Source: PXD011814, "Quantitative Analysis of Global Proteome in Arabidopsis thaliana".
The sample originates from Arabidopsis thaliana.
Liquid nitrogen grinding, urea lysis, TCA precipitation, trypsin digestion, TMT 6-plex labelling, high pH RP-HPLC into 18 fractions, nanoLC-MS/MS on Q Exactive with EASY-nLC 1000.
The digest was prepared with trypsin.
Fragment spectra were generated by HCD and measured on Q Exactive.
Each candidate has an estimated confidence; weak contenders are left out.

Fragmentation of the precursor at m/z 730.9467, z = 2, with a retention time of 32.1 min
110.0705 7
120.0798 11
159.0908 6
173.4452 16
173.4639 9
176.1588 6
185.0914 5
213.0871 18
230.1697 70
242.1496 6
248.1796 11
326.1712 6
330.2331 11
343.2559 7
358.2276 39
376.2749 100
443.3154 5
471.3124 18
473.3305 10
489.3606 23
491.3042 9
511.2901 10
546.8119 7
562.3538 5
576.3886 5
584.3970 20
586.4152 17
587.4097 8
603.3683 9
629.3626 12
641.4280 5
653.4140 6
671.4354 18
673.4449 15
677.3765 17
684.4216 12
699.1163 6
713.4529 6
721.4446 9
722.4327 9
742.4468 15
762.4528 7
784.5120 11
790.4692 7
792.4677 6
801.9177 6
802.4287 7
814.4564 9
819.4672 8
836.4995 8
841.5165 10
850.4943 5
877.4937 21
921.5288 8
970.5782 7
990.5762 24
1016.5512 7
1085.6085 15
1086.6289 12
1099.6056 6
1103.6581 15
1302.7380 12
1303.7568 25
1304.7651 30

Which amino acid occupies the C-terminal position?
Lysine, K.

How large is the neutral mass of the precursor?
That works out to 1459.879 Da: (m/z − 1.00728) × 2.

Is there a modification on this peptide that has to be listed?
Yes. Modification entry: a TMT 6/10/11-plex tag on the N-terminus and a TMT 6/10/11-plex tag on K8.

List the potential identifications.
[+229.1629]-QILSIWDK[+229.1629], 99%

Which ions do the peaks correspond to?
immonium W (159.09), intact tag (230.17), a(1) (330.23), b(1) (358.23), y(1) (376.27), a(2) (443.32), b(2) (471.31), y(2) (491.30), b(3) (584.40), b(4)-H2O (653.41), b(4) (671.44), y(3) (677.38), precursor-NH3²⁺ (722.43), b(5) (784.51), y(4) (790.47), y(5) (877.49), b(6) (970.58), y(6) (990.58), b(7) (1085.61), y(7)-NH3 (1086.63), y(7) (1103.66)